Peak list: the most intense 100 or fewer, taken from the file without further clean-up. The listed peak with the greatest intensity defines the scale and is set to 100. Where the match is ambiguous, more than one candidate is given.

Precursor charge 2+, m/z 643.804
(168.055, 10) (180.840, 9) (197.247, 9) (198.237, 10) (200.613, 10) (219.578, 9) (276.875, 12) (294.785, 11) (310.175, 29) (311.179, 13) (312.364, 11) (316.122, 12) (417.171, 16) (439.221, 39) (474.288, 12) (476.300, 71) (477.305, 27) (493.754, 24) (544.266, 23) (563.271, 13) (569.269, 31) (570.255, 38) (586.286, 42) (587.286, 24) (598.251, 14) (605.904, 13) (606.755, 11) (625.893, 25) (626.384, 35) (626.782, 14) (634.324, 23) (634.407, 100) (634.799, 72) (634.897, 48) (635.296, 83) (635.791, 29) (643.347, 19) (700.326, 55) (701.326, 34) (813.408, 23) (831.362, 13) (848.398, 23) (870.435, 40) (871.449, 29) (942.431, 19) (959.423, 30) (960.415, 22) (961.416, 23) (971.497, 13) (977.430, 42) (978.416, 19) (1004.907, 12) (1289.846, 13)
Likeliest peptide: SGGNTGINFEKY
Probability: 0.99
Chemical formula: C56H83N15O20; Share of listed intensity explained: 54%; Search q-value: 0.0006; Neutral mass: 1285.593 Da; Order not fixed by the main ion series: S1-N4, K11-Y12
Annotated peaks: 310.175 y2 | 311.179 y2 13C | 316.122 b4 | 417.171 b5 | 439.221 y3 | 544.266 b11-H2O++ | 563.271 y10-NH3++ | 569.269 b7-H2O | 570.255 b7-NH3 | 586.286 y4 | 587.286 y4 13C | 634.799 precursor-H2O++ | 635.296 precursor-NH3++ | 700.326 y5 | 701.326 y5 13C | 813.408 y6 | 831.362 b9-NH3 | 848.398 b9 | 870.435 y7 | 959.423 b10-H2O | 960.415 b10-NH3 | 961.416 b10-NH3 13C | 971.497 y8 | 977.430 b10

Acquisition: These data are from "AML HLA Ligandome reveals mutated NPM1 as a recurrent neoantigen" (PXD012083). The sample originates from Homo sapiens. The sample: material: peripheral blood mononuclear cells; clinical group: acute myeloid leukemia; extract: HLA-bound peptides (immunoprecipitation). Proteolytic digestion was not part of the sample preparation. Precursors were fragmented using CID.